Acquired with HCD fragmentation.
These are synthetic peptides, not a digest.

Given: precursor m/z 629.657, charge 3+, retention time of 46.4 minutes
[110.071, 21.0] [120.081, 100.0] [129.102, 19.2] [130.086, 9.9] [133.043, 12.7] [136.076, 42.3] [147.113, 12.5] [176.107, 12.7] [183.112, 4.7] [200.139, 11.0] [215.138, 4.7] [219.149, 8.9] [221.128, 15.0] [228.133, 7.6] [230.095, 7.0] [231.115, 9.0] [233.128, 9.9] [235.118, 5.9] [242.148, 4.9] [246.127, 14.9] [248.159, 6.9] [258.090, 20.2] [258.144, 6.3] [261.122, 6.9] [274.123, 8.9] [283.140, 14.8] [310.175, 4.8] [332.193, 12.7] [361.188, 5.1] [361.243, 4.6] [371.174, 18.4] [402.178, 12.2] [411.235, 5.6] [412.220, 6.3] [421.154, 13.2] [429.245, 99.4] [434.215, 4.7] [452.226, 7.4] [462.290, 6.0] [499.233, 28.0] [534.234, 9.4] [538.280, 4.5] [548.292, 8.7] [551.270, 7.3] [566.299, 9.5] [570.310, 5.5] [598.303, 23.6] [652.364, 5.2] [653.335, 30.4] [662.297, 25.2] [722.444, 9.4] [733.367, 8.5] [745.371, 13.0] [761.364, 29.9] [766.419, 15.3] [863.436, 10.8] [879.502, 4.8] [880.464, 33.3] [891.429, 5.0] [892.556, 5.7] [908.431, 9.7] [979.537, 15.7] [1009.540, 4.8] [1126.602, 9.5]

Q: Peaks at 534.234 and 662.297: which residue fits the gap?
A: The interval measures 128.063 and matches glutamine (Q), residue mass 128.059.

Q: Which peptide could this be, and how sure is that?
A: YPC[+57.0215]LQVFVNLSHPGQK
P(correct): 98%
Other candidates: none close

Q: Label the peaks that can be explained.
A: 147.11 y(1) +K; 332.19 y(3) +GQ; 429.25 y(4) +P; 566.30 y(5) +H; 653.34 y(6) +S; 766.42 y(7) +L; 880.46 y(8) +N; 979.54 y(9) +V; 1126.60 y(10) +F; 261.12 b(2) +YP; 421.15 b(3) +C[+57.0215]; 534.23 b(4) +L; 662.30 b(5) +Q; 761.36 b(6) +V; 908.43 b(7) +F; 129.10 y(1)-H2O; 130.09 y(1)-NH3; 258.14 y(2)-NH3; 411.24 y(4)-H2O; 412.22 y(4)-NH3; 863.44 y(8)-NH3; 233.13 a(2); 733.37 a(6); 200.14 QV-CO internal; 228.13 QV internal; 230.10 PC[+57.0215]-CO internal; 235.12 HP internal; 242.15 LQ internal; 246.13 C[+57.0215]L-CO internal; 258.09 PC[+57.0215] internal; 274.12 C[+57.0215]L internal; 283.14 PGQ internal; 361.19 FVN internal; 371.17 PC[+57.0215]L internal; 402.18 C[+57.0215]LQ internal; 452.23 NLSH internal; 499.23 PC[+57.0215]LQ internal; 598.30 PC[+57.0215]LQV internal; 745.37 PC[+57.0215]LQVF internal; 110.07 immonium H; 120.08 immonium F; 133.04 immonium C(cam); 136.08 immonium Y

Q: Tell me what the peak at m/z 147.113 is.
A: The ion at m/z 147.113 is y(1), corresponding to the last residue (K), charge 1+.